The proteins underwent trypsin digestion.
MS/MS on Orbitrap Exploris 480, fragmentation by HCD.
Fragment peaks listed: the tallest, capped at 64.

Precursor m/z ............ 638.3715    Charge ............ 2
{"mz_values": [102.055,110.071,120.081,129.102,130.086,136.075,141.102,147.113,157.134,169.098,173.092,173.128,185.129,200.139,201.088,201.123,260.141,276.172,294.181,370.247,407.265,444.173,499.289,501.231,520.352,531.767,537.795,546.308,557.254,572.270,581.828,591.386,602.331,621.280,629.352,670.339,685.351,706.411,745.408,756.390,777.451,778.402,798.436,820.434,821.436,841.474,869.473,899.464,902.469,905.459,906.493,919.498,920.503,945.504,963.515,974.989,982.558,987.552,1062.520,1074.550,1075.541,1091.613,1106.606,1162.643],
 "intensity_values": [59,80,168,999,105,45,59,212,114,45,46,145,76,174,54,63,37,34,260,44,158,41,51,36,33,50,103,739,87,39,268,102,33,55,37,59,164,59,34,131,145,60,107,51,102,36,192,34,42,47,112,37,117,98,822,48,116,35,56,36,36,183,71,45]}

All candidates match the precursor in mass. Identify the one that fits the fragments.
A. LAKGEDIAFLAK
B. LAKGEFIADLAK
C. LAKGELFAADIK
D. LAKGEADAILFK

(D)

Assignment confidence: 99%
Matched peaks: 102.055: immonium E, 120.081: immonium F, 129.102: y1-H2O, 130.086: y1-NH3, 147.113: y1, 157.134: a2, 173.092: internal EA-CO, 185.129: b2, 200.139: internal AK, 201.088: internal EA, 276.172: y2-H2O, 294.181: y2, 370.247: b4, 407.265: y3, 499.289: b5, 520.352: y4, 537.795: y10-NH3²⁺, 546.308: y10²⁺, 581.828: y11²⁺, 591.386: y5, 685.351: b7, 706.411: y6, 756.390: b8, 777.451: y7, 841.474: a9, 869.473: b9, 906.493: y8, 945.504: y9-H2O, 963.515: y9, 982.558: b10, 1091.613: y10, 1162.643: y11